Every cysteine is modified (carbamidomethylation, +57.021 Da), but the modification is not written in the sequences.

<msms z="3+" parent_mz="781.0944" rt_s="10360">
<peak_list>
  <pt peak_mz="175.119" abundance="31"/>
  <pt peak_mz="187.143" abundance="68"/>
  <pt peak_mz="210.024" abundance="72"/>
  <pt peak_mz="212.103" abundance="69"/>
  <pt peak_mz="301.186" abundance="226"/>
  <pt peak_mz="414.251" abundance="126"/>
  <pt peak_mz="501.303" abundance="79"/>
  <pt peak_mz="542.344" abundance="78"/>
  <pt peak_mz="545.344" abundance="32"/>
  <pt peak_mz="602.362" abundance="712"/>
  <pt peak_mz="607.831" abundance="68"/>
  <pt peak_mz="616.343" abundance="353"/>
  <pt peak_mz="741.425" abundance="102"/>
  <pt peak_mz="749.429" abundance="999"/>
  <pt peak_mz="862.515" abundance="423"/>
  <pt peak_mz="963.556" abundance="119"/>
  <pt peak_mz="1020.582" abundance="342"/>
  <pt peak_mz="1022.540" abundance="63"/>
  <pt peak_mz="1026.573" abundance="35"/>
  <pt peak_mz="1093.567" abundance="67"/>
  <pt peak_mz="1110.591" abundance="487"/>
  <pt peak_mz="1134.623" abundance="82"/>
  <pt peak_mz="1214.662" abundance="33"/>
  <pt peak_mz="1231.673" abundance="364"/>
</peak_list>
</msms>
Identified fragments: 175.119 is y1 +R, 545.344 is y5, 602.362 is y6 +G, 749.429 is y7 +F, 862.515 is y8 +L, 963.556 is y9 +T, 1020.582 is y10 +G, 1134.623 is y11 +N, 1231.673 is y12 +P, 616.343 is y12++, 414.251 is b3 +KWV, 542.344 is b4 +K, 1110.591 is b9, 1214.662 is y12-NH3, 607.831 is y12-NH3++, 1093.567 is b9-NH3, 212.103 is int(NP)
Top candidate: KWVKPEDLNPNGTLFGGSLLR
How sure: firm, 99%
Next best: none found
PTMs: none; Chemical formula: C107H169N29O30; Monoisotopic mass: 2340.2590 Da; Intensity explained: 87%; Backbone bonds with an ion: 11 of 20; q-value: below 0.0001; Taxon: Pseudomonas putida; Order not shown by the fragments: K1-V3, P5-N9, G17-L20

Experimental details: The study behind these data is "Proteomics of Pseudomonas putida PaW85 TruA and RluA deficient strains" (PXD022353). Organism: Pseudomonas putida KT2440. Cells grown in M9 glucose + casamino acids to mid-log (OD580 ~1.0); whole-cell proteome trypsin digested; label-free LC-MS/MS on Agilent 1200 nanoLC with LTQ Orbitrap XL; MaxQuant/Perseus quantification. Recorded for this sample: strain: PaW85 (KT2440 isogenic); material: whole cells; genotype: wild type; medium: M9 glucose + casamino acids; time: mid-log phase. Protease used: trypsin. Run on LTQ Orbitrap XL.